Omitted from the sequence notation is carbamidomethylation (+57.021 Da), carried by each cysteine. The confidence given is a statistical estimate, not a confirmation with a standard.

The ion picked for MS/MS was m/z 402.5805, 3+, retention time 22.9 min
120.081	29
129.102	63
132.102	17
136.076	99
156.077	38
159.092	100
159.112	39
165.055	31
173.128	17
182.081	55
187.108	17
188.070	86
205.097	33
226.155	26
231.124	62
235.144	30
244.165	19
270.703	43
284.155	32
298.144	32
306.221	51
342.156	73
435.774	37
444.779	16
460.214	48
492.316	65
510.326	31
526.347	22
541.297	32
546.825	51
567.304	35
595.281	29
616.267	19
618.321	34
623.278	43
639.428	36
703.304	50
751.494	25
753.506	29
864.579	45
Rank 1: LKRVAAPKHW 0.90
Chemical formula: C57H92N18O11
Theoretical neutral mass: 1204.7193 Da
Precursor mass error: +0.3 ppm
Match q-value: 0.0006
Precursor neutral mass: 1204.720 Da
Residues whose order the peaks leave open: K2-A6, P7-K8
Fragment ions: 159.092 is W immonium | 205.097 is y1 | 284.155 is y4++ | 342.156 is y2 | 492.316 is b9-H2O++ | 546.825 is y9++ | 567.304 is y4 | 639.428 is b6 | 864.579 is b8

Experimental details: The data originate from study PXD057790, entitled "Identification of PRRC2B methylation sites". Source organism: Homo sapiens. The study asks whether arginines in the RG-rich regions of the human RNA-binding protein PRRC2B are methylated. HA-tagged PRRC2B was immunoprecipitated from transfected HEK 293T cells, digested with chymotrypsin and analysed by LC-MS/MS to map methylated arginines. Anti-HA immunoprecipitation from HEK 293T cells; S-trap digestion with chymotrypsin, reduction and alkylation, Oasis HLB cleanup; nanoAcquity nanoLC on Q Exactive Plus, DDA Top10; Proteome Discoverer search for arginine methylation. Conditions of this sample: strain: HEK 293T; extract: chymotrypsin digest. Digested with chymotrypsin. The experiment used HCD for fragmentation.